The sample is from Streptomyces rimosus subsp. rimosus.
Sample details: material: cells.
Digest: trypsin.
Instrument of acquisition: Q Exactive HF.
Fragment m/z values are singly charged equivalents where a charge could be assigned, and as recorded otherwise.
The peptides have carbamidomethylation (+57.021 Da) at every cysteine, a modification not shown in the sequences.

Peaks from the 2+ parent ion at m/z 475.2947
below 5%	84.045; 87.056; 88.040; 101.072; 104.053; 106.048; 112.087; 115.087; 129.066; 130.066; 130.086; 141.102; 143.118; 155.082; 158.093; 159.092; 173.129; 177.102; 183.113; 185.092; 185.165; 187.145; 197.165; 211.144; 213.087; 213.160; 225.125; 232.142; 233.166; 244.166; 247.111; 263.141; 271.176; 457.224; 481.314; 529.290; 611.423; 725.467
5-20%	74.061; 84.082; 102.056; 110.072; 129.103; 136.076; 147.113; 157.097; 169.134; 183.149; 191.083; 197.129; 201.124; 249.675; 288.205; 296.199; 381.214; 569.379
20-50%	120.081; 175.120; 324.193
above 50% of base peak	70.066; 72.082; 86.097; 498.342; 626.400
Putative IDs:
#1 (pyro)-QLVGAPLLR 99%
Elemental formula: C44H76N12O11 | Monoisotopic mass: 948.5757 Da | Bonds covered: 6 of 8 | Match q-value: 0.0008 | Precursor neutral mass: 948.575 Da | Stretches of unproven order: Q1-L2, P6-L7
Peak annotations:
- imm. P, 70.07
- imm. V, 72.08
- a1, 84.05
- imm. L/I, 86.10
- imm. Q, 101.07
- imm. R-NH3, 112.09
- int GA, 129.07
- int VG-CO, 129.10
- int VG, 157.10
- y1-NH3, 158.09
- y1, 175.12
- int PL-CO, 183.15
- int LV-CO, 185.17
- a2, 197.13
- int PL, 211.14
- int LV, 213.16
- b2, 225.13
- y4^2, 249.68
- y2-NH3, 271.18
- y2, 288.21
- a3, 296.20
- b3, 324.19
- b4, 381.21
- y4-NH3, 481.31
- y4, 498.34
- y5, 569.38
- y6, 626.40
- y7, 725.47